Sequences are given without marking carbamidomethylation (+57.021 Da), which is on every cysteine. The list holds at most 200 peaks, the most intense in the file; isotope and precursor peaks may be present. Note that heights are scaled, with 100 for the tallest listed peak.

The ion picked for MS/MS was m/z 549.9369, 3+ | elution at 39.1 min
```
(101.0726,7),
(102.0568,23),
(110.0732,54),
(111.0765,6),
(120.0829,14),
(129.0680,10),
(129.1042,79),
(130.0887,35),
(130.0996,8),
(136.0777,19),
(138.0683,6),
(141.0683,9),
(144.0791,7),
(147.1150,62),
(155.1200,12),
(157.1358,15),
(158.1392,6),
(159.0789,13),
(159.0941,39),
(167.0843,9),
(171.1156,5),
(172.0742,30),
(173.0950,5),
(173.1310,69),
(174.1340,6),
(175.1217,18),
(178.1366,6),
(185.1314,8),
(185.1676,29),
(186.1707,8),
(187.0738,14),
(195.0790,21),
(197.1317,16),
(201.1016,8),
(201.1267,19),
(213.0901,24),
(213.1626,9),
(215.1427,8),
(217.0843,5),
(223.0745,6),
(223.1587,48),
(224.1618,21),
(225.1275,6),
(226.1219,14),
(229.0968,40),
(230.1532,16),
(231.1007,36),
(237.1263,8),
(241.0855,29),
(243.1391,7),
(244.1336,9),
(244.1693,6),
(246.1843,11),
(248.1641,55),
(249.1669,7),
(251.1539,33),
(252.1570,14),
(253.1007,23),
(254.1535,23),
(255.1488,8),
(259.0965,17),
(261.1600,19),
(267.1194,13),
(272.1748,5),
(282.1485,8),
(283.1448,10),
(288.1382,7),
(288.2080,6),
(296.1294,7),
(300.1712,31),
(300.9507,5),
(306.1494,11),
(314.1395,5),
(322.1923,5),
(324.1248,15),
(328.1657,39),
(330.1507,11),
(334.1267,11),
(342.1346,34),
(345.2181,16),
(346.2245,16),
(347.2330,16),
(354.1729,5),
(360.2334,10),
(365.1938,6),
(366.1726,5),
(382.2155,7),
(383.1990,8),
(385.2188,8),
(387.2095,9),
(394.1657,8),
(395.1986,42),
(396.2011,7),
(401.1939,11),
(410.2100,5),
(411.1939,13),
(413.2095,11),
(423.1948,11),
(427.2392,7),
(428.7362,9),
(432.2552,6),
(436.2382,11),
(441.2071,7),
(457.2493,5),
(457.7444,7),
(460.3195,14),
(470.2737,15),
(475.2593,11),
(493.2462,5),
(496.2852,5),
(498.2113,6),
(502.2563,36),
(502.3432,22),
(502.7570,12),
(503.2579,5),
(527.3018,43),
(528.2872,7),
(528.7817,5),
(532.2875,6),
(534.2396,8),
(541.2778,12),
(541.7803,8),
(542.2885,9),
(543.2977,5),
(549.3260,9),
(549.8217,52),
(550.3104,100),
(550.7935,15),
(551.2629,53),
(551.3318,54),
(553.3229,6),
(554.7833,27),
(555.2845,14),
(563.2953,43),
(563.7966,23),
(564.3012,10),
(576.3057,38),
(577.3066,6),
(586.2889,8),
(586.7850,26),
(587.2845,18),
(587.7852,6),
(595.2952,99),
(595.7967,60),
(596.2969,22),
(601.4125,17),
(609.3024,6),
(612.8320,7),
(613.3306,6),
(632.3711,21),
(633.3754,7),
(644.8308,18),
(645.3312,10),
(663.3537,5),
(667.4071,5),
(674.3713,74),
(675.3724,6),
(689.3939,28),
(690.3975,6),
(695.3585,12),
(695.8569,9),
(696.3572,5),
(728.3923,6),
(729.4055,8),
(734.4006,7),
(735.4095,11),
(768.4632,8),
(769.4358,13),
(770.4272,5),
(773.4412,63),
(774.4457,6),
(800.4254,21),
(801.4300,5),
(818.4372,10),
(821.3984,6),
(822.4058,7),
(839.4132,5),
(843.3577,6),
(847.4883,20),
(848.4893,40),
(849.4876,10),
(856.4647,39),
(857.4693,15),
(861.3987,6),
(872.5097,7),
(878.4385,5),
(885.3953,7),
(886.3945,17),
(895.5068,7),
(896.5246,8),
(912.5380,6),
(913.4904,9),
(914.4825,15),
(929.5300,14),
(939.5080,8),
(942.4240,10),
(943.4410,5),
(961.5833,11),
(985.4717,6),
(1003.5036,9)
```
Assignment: EETVWM[Oxidation]SHGDLVTK [very high]
Formula: C71H110N18O25S
Precursor mass error: +16.9 ppm
Explained intensity: 33%
From protein: GMP synthase [glutamine-hydrolyzing] (guaA, A0A5F0MV55)
Position in protein: 126-139
Protein's organism: Carnobacterium divergens
Observed mass: 1646.789 Da
Peaks accounted for: 102.0568 = a1, 110.0732 = immonium H, 111.0765 = immonium H M+1, 129.1042 = y1-H2O, 130.0887 = y1-NH3, 147.1150 = y1, 159.0941 = immonium W, 230.1532 = y2-H2O, 231.1007 = a2, 241.0855 = b2-H2O, 248.1641 = y2, 249.1669 = y2 M+1, 259.0965 = b2, 342.1346 = b3-H2O, 347.2330 = y3, 385.2188 = y7++, 387.2095 = TVW internal, 428.7362 = y8++, 441.2071 = b4-H2O, 460.3195 = y4, 493.2462 = y9-H2O++, 502.2563 = y9++, 502.7570 = y9++ M+1, 503.2579 = y9++ M+2, 563.2953 = y10-CH4SO++, 563.7966 = y10-CH4SO++ M+1, 564.3012 = y10-CH4SO++ M+2, 586.2889 = y10-H2O++, 586.7850 = y10-NH3++, 587.2845 = y10-NH3++ M+1, 587.7852 = y10-NH3++ M+2, 595.2952 = y10++, 595.7967 = y10++ M+1, 596.2969 = y10++ M+2, 612.8320 = y11-CH4SO++, 613.3306 = y11-CH4SO++ M+1, 632.3711 = y6, 633.3754 = y6 M+1, 644.8308 = y11++, 645.3312 = y11++ M+1, 663.3537 = y12-CH4SO++, 695.3585 = y12++, 695.8569 = y12++ M+1, 696.3572 = y12++ M+2, 769.4358 = y7, 856.4647 = y8, 857.4693 = y8 M+1, 939.5080 = y9-CH4SO, 1003.5036 = y9

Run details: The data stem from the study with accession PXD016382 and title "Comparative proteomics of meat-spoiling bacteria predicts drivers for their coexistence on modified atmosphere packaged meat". The sample: material: bacterial cells; medium: meat simulation medium; time: exponential growth phase. Digestion: trypsin. For these measurements the instrument was Q Exactive HF-X and fragmentation was done by HCD.